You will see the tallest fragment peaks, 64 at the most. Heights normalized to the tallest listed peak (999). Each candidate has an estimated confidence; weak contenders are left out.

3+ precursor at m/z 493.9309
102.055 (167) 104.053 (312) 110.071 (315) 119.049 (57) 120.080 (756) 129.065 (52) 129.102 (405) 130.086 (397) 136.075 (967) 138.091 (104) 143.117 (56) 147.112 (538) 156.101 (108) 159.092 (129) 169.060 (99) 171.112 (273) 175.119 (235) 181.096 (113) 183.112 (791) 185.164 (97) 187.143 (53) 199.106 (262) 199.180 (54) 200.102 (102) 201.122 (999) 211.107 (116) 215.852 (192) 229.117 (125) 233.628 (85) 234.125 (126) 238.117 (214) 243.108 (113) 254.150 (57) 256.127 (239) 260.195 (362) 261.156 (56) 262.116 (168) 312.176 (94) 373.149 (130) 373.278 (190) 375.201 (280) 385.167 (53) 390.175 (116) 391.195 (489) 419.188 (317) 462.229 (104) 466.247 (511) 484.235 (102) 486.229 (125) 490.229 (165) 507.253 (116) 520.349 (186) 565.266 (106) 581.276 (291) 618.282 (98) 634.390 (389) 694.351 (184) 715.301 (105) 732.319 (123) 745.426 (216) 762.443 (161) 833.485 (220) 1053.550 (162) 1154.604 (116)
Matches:
- EVPTGYAQNFLIK, probability 0.99
Precursor mass error: -4.1 ppm | Bonds covered: 10 of 12 | Protein: Large ribosomal subunit protein bL9 (rplI, A0AAX1K1Y9) | Location: 20-32 | Observed mass: 1478.771 Da
Interpreted peaks: 102.06 a1, 120.08 F immonium, 129.10 y1-H2O, 130.09 y1-NH3, 136.08 Y immonium, 147.11 y1, 171.11 internal PT-CO, 181.10 internal PT-H2O, 187.14 y3++, 199.11 internal PT, 200.10 internal AQ, 201.12 a2, 211.11 b2-H2O, 229.12 b2, 238.12 internal PTG-H2O, 243.11 internal QN, 256.13 internal PTG, 260.20 y2, 261.16 internal FL, 262.12 internal NF, 373.28 y3, 375.20 internal NFL, 390.18 internal QNF, 419.19 internal PTGY, 484.24 b5, 490.23 internal PTGYA, 520.35 y4, 618.28 internal PTGYAQ, 634.39 y5, 745.43 y6-NH3, 762.44 y6, 833.49 y7, 1154.60 y10

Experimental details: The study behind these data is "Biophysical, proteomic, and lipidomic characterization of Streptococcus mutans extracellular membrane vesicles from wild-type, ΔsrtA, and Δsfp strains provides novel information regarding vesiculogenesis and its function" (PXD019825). The sample derives from Streptococcus mutans serotype C. The sample: material: cytoplasmic membrane; medium: Terleckyj defined medium; genotype: srtA deletion. Proteins were cut into peptides with trypsin. Which instrument? Q Exactive HF.